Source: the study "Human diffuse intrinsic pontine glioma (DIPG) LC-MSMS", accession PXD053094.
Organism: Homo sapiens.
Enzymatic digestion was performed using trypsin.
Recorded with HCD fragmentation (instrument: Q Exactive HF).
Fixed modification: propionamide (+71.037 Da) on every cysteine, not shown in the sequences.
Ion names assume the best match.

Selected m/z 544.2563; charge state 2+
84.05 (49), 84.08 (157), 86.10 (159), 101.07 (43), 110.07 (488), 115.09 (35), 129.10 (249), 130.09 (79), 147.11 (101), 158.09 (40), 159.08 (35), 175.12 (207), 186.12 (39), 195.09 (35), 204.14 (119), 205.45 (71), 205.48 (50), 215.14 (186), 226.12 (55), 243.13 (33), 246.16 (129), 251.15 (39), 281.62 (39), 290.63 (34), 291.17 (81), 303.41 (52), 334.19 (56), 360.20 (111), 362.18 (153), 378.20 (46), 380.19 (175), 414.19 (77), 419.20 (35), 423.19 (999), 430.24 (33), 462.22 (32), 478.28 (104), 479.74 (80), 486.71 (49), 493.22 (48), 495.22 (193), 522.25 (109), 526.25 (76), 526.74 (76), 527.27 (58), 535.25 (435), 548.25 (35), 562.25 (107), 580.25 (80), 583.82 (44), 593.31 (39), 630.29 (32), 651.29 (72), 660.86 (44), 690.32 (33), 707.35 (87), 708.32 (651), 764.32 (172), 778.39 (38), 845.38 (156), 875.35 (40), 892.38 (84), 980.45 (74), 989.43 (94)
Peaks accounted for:
84.05,immonium E-H2O
84.08,immonium K-NH3
86.10,immonium L/I
110.07,immonium H
129.10,y1-H2O
130.09,y1-NH3
147.11,y1
186.12,y2-H2O
195.09,internal-HG
204.14,y2
215.14,a2
243.13,b2
251.15,internal-LH
291.17,y3
362.18,b3-H2O
378.20,y4
380.19,b3
414.19,y9-H2O++
419.20,b4-H2O
423.19,y9++
479.74,y10++
522.25,y6
535.25,precursor-H2O++
548.25,b5-H2O
651.29,y7
690.32,y8-H2O
708.32,y8
845.38,y9
ID: ELHGEGSSSGK
Match probability: 0.99
Not ruled out: -
Monoisotopic mass: 1086.4942 Da; Bonds covered: 9 of 10; Protein: Small ribosomal subunit protein eS1 (RPS3A, P61247); Taxon: Homo sapiens; Observed mass: 1086.498 Da; Specificity: one end was not made by the enzyme; Order not fixed by the main ion series: G6-S7